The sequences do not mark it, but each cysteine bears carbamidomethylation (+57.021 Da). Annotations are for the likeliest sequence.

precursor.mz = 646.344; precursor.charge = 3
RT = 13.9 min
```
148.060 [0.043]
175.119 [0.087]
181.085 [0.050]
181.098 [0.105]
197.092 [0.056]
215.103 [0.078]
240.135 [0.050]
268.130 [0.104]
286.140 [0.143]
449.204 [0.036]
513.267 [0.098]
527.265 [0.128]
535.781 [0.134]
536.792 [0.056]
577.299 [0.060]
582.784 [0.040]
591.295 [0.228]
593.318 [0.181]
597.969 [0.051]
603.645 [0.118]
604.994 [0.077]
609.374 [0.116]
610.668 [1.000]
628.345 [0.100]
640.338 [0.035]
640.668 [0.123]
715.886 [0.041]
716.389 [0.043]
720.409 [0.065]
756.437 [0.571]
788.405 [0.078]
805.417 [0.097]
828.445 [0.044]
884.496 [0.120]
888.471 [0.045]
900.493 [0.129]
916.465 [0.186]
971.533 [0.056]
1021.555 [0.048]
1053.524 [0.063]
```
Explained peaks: 756.437 y6, 884.496 y7 +Q, 1021.555 y8 +H, 788.405 b7, 916.465 b8 +Q, 1053.524 b9 +H, 527.265 b9 2+, 591.295 b10 2+ +Q, 582.784 b10-NH3 2+, 888.471 a8, 640.338 prec-H2O 3+, 640.668 prec-NH3 3+
Likeliest peptide: AVRFQGQ(deam)QHQPEQVRK
Match confidence: 0.45
Alternatives: AVRFQ(deam)GQQHQPEQVRK (0.30)
Too few site-determining ions to place the modification firmly.

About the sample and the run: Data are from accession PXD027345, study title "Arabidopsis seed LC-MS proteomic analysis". Organism(s): Arabidopsis thaliana. Sample conditions: strain: Columbia-0; material: germinating seeds; genotype: wild type; extract: total protein, chloroform/methanol precipitation, tryptic digest. Enzyme used for proteolysis: trypsin. MS instrument: Q Exactive HF | fragmentation: HCD.